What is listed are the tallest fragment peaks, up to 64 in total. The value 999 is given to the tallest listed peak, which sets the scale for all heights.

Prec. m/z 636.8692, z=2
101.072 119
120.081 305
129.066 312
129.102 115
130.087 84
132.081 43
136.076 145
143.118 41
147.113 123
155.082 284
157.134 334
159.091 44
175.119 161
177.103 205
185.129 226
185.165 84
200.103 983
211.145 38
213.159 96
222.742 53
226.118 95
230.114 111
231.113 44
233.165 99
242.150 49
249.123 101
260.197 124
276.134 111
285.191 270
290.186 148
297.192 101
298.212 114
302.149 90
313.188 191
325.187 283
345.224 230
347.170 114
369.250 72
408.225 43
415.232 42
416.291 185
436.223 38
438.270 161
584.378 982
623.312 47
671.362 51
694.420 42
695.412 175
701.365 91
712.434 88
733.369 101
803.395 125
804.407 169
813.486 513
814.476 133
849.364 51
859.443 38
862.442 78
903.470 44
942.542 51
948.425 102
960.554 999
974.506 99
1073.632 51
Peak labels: 147.11 y1 +K, 260.20 y2 +I, 416.29 y4 +GV, 584.38 y6 +PA, 712.43 y7 +Q, 813.49 y8 +T, 960.55 y9 +F, 1073.63 y10 +I, 129.07 b2 +GA, 200.10 b3 +A, 313.19 b4 +I, 129.10 y1-H2O, 130.09 y1-NH3, 695.41 y7-NH3, 942.54 y9-H2O, 101.07 a2, 285.19 a4, 157.13 AI-CO internal, 185.13 AI internal, 185.17 VI-CO internal, 213.16 VI internal, 226.12 QP internal, 230.11 TQ internal, 231.11 FT-H2O internal, 249.12 FT internal, 325.19 PAGV internal, 438.27 PAGVI internal, 120.08 Imm-F
Top candidate: GAAIFTQPAGVIK
Estimated probability: 0.99
Molecular formula: C59H97N15O16
Calculated monoisotopic mass: 1271.7238 Da
Explained intensity: 68%
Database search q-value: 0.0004
Order not shown by the fragments: G1-A2, P8-A9, G10-V11

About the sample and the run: Source organism: Verticillium dahliae JR2. Recorded for this sample: strain: JR2; material: mycelium; medium: potato dextrose medium; time: 72 h growth; extract: GFP-Trap affinity pull-down. Enzymatic digestion was performed using trypsin. Acquisition instrument: Q Exactive HF. Processing: isotope clusters collapsed and converted to charge 1; other peaks left as measured.